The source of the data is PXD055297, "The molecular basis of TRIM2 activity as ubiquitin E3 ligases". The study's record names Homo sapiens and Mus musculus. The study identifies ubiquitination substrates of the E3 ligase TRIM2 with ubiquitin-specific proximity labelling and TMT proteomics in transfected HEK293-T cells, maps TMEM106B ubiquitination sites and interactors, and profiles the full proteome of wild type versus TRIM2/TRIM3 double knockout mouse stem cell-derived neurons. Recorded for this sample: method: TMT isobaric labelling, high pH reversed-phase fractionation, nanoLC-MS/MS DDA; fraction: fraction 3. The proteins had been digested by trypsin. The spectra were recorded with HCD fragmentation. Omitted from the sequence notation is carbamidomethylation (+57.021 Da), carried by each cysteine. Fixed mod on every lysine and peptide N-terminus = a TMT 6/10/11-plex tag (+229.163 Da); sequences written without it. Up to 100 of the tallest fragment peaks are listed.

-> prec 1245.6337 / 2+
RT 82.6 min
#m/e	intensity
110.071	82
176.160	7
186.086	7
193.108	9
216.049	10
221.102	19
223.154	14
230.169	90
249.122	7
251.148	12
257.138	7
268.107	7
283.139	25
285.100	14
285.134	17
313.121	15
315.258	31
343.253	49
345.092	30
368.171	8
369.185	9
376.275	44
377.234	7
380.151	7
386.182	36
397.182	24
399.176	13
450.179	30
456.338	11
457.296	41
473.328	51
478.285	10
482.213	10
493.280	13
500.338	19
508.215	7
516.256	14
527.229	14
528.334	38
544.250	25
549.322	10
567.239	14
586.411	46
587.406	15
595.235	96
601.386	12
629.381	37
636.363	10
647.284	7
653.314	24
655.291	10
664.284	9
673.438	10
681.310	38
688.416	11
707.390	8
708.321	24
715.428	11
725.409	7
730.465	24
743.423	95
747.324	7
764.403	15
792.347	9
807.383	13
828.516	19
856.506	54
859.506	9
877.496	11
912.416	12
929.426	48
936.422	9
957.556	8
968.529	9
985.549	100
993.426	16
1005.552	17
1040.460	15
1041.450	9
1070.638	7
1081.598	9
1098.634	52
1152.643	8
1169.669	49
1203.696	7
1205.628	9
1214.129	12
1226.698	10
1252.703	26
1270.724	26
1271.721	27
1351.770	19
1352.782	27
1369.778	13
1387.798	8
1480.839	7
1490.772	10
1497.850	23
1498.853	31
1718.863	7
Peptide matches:
- LNATNIELATVQPGQNFHM(+15.99)F	99%
PTMs: oxidation on M19
Theoretical neutral mass: 2489.2576 Da
Share of listed intensity explained: 62%
Bond coverage: 14 of 19
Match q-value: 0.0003
Termini: one end was not made by the enzyme
Residues the ladder does not order: P13-F17, M19-F20
Explained peaks: imm(H) (110.07) | int NA (186.09) | tag ion (230.17) | y2-CH4SO (249.12) | int FH-CO (257.14) | int QPG (283.14) | int HM(+15.99) (285.10) | int FH (285.13) | y2 (313.12) | a1 (315.26) | b1 (343.25) | y3-CH4SO (386.18) | int PGQN (397.18) | int NFH (399.18) | y3 (450.18) | b2 (457.30) | a3 (500.34) | b3 (528.33) | int PGQNF (544.25) | a4 (601.39) | b4 (629.38) | int PGQNFH (681.31) | a5 (715.43) | b5-H2O (725.41) | b5 (743.42) | a6 (828.52) | b6 (856.51) | y8-CH4SO (929.43) | a7 (957.56) | b7-NH3 (968.53) | b7 (985.55) | y8 (993.43) | a8 (1070.64) | b8-NH3 (1081.60) | b8 (1098.63) | b9-NH3 (1152.64) | b9 (1169.67) | b10-H2O (1252.70) | b10 (1270.72) | b10 13C (1271.72) | b11-H2O (1351.77) | b11-H2O 13C (1352.78) | b11 (1369.78) | b12 (1497.85) | b12 13C (1498.85)